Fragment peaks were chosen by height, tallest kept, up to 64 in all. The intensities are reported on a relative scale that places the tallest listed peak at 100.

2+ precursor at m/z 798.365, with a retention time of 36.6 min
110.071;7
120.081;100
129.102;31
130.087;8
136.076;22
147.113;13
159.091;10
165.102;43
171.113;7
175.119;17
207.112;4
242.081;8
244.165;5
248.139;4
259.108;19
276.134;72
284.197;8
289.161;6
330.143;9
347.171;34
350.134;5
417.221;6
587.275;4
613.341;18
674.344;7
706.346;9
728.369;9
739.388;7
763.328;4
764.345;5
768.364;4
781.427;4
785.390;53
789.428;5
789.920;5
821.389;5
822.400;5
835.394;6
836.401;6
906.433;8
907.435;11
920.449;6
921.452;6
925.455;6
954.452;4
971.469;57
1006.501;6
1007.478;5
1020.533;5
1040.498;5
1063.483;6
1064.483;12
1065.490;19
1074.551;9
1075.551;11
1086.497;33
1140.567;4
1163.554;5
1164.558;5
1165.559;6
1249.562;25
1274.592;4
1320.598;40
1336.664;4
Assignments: y1 +R = 175.12 | y2 +N = 289.16 | y3 +Q = 417.22 | y5 +PV = 613.34 | y6 +S(fo) = 728.37 | y7 +G = 785.39 | y8 +W = 971.47 | y9 +D = 1086.50 | y10 +Y = 1249.56 | y11 +A = 1320.60 | b2 +FQ = 276.13 | b3 +A = 347.17 | y7-NH3 = 768.36 | b2-NH3 = 259.11 | b3-NH3 = 330.14 | a2 = 248.14 | internal-AYD = 350.13 | imm. F = 120.08 | imm. Y = 136.08 | imm. W = 159.09
Shortlist:
* FQAYDWGS(fo)PVQNR	0.90
Modified residues: formylation on S8
Formula: C72H98N20O22

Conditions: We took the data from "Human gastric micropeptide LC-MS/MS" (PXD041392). Origin (species): Homo sapiens. Recorded for this sample: extract: 3-10 kDa ultrafiltration fraction. Cleaved with trypsin. Note that the data were acquired on Orbitrap Fusion Lumos with HCD fragmentation.